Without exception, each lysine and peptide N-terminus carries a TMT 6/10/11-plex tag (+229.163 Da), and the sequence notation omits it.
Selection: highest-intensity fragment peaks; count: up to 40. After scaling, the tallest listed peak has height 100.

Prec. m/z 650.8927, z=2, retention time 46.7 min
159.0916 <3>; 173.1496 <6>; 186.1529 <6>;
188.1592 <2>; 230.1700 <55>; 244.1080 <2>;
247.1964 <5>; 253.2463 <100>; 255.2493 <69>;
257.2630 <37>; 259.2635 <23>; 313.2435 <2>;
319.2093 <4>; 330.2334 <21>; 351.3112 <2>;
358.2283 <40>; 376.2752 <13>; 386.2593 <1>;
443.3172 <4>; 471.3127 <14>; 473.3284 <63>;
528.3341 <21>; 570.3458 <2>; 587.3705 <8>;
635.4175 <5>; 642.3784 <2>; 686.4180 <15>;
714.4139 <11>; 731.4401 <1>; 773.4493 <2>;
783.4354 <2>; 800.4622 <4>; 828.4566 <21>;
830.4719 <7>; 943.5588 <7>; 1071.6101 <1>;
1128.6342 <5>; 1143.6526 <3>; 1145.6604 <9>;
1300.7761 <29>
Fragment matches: {"imm. W": 159.09, "whole tag": 230.17, "a1": 330.23, "b1": 358.23, "y1": 376.28, "a2": 443.32, "b2": 471.31, "y2": 473.33, "b3": 528.33, "y3-NH3": 570.35, "y3": 587.37, "prec-NH3^2": 642.38, "a4": 686.42, "b4": 714.41, "y4": 773.45, "a5": 800.46, "b5": 828.46, "y5": 830.47, "y6": 943.56, "prec": 1300.78}
Potential peptides:
- QLGWNPK - 99%
Precursor error: +0.3 ppm
Backbone bonds with an ion: 6 of 6
Protein's organism: Pisum sativum
Precursor neutral mass: 1299.771 Da
Cleavage: one end was not made by the enzyme
Stretches of unproven order: none

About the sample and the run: The analysed material came from Lathyrus oleraceus subsp. oleraceus. Sample details: material: seed protein isolate. Enzyme: trypsin. Analysis was carried out on Q Exactive.